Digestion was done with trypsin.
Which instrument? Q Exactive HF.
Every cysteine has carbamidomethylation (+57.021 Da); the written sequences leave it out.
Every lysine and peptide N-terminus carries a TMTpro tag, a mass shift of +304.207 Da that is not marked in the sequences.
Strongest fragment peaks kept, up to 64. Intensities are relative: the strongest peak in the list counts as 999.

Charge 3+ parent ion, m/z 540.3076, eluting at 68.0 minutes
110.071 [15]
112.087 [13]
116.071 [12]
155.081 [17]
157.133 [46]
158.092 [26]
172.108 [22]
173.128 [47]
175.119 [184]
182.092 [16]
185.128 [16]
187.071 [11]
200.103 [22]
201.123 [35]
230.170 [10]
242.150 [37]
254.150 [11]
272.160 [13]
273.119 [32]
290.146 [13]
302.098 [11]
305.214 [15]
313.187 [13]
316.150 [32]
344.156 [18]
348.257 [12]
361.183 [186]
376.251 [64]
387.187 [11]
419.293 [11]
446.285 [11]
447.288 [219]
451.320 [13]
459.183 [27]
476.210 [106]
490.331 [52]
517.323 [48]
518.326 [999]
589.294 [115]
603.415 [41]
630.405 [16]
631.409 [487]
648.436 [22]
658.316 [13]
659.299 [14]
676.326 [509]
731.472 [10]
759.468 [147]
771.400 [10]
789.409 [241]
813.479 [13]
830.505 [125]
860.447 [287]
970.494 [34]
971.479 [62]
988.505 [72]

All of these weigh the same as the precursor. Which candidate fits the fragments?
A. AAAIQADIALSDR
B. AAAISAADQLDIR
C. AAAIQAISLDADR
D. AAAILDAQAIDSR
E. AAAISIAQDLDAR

AAAIQAISLDADR, choice C.

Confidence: confident
Labelled peaks: y_1+ (175.12) | y_2+ (290.15) | y_3+ (361.18) | y_4+ (476.21) | y_5+ (589.29) | y_6+ (676.33) | y_7+ (789.41) | y_8+ (860.45) | y_9+ (988.51) | b_1+ (376.25) | b_2+ (447.29) | b_3+ (518.33) | b_4+ (631.41) | b_5+ (759.47) | b_6+ (830.51) | y_1-NH3+ (158.09) | y_2-NH3+ (273.12) | y_3-NH3+ (344.16) | y_4-NH3+ (459.18) | y_6-H2O+ (658.32) | y_6-NH3+ (659.30) | y_7-H2O+ (771.40) | y_9-H2O+ (970.49) | y_9-NH3+ (971.48) | b_6-NH3+ (813.48) | a_1+ (348.26) | a_2+ (419.29) | a_3+ (490.33) | a_4+ (603.42) | a_5+ (731.47) | internal AI-CO (157.13) | internal QA-CO (172.11) | internal IS-CO (173.13) | internal AI (185.13) | internal DA (187.07) | internal QA (200.10) | internal IS (201.12) | internal IQ (242.15) | internal AIS-H2O (254.15) | internal AIS (272.16) | internal DAD (302.10) | internal AIQ (313.19) | internal SLD (316.15) | internal SLDA (387.19) | immonium R-NH3 (112.09) | whole tag (305.21)